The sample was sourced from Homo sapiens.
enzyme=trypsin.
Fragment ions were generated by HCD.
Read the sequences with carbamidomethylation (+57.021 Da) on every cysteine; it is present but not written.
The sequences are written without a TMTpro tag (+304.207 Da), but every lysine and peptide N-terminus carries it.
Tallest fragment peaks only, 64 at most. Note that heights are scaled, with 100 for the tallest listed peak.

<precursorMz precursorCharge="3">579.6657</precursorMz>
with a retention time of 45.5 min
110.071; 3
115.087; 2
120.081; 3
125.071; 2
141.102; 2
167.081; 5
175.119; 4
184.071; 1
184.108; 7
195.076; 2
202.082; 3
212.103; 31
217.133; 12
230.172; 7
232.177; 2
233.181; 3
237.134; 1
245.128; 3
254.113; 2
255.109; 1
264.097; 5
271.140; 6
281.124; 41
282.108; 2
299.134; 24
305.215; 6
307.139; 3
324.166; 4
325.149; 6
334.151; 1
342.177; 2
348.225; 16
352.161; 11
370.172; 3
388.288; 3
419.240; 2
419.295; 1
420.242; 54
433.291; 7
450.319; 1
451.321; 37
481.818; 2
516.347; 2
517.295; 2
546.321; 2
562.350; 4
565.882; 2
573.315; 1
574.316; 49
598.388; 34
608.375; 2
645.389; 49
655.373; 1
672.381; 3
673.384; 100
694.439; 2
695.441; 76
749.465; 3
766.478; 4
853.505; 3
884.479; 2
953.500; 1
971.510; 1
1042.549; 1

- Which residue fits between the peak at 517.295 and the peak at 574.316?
  Peak-to-peak difference 57.021; matches glycine (G), residue mass 57.021.

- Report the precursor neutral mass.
  1735.975 Da, found by subtracting 1.00728 from the m/z and multiplying the difference by 3.

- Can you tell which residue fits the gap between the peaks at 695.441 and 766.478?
  They sit 71.037 apart, and that matches alanine (A) (residue mass 71.037).

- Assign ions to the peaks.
  - 451.32: y_1 +K
- 598.39: y_2 +F
- 695.44: y_3 +P
- 348.23: y_3 2+
- 766.48: y_4 +A
- 853.51: y_5 +S
- 420.24: b_1 +D
- 517.30: b_2 +P
- 574.32: b_3 +G
- 673.38: b_4 +V
- 884.48: b_6 +PN
- 971.51: b_7 +S
- 1042.55: b_8 +A
- 655.37: b_4-H2O
- 953.50: b_7-H2O
- 546.32: a_3
- 645.39: a_4
- 184.07: int NS-H2O
- 184.11: int PN-CO
- 202.08: int NS
- 212.10: int PN
- 217.13: int PF-CO
- 245.13: int PF
- 281.12: int PNS-H2O
- 299.13: int PNS
- 370.17: int PNSA
- 120.08: imm(F)
- 305.22: whole tag

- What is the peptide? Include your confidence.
  DPGVPNSAPFK (confidence 99%)